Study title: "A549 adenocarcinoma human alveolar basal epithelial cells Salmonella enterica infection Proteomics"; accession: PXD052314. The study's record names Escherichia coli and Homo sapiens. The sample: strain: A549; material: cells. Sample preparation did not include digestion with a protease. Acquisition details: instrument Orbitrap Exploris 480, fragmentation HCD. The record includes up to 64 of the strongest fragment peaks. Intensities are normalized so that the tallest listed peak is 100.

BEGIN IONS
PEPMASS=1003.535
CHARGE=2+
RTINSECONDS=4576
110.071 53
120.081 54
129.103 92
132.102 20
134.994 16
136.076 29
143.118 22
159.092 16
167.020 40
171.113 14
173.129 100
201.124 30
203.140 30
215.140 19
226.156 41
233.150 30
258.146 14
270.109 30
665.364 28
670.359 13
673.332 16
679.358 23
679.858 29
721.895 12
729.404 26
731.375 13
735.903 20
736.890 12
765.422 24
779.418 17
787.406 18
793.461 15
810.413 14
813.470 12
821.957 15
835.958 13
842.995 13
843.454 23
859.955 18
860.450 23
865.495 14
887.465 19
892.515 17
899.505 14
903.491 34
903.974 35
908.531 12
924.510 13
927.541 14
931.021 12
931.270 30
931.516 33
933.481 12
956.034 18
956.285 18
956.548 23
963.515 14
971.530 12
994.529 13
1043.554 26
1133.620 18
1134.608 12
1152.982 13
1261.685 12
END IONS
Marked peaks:
120.081: immonium F
132.102: y1+
173.129: a2+
201.124: b2+
215.140: y2-H2O+
233.150: y2+
258.146: b3+
270.109: internal GPD
673.332: internal PDFQKG
779.418: b15++
835.958: b16++
887.465: b17++
963.515: y9+
994.529: precursor-H2O++
1043.554: b10+
1133.620: y11+
Candidate: SIGPDFQKGLKDGTILCTL
How sure: probable
PTMs: none
Chemical formula: C89H148N22O28S
Calculated monoisotopic mass: 2005.0554 Da
Intensity explained: 29%
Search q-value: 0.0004
Source protein: Calponin-2 (CNN2, Q99439)
Protein's organism: Homo sapiens
Precursor neutral mass: 2005.055 Da